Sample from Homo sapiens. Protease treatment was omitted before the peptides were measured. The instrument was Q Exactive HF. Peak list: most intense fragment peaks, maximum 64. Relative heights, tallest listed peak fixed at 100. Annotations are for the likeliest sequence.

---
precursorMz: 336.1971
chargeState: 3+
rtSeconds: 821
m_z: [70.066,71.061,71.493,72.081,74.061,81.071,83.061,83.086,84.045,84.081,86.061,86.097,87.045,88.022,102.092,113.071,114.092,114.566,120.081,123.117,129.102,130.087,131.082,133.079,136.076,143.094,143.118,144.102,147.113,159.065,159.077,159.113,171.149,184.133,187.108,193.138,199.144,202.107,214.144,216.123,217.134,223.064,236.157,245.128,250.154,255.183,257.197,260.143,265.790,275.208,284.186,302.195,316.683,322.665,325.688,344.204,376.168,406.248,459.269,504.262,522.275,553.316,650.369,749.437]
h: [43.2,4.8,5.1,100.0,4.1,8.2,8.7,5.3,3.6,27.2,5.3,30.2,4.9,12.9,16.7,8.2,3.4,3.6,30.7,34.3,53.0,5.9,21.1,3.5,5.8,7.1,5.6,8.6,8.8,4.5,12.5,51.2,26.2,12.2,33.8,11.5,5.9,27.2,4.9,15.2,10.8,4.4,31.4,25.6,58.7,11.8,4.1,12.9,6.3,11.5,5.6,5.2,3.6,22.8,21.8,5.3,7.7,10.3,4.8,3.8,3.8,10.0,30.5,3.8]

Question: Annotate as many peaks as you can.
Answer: 72.081 imm(V); 129.102 y1-H2O; 70.066 imm(P); 120.081 imm(F); 650.369 y5; 84.081 imm(K-NH3); 325.688 y5 2+; 131.082 a2; 159.077 b2; 275.208 y2; 406.248 y3; 553.316 y4; 147.113 y1; 376.168 internal PFM; 130.087 y1-NH3; 459.269 y8-H2O 2+; 257.197 y2-H2O; 74.061 y1 2+; 504.262 internal PFMK; 749.437 y6

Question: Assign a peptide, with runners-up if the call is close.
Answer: ASVVPFMKK
Chance of being right: 0.99

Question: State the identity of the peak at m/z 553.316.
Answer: Ion y4 is the peak at m/z 553.316: the last 4 residues (FMKK), charge 1+.

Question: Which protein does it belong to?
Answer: Metal cation symporter ZIP14 (SLC39A14, Q15043), residues 172 to 180.

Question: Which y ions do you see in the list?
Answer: y1, y2, y3, y4, y5 and y6.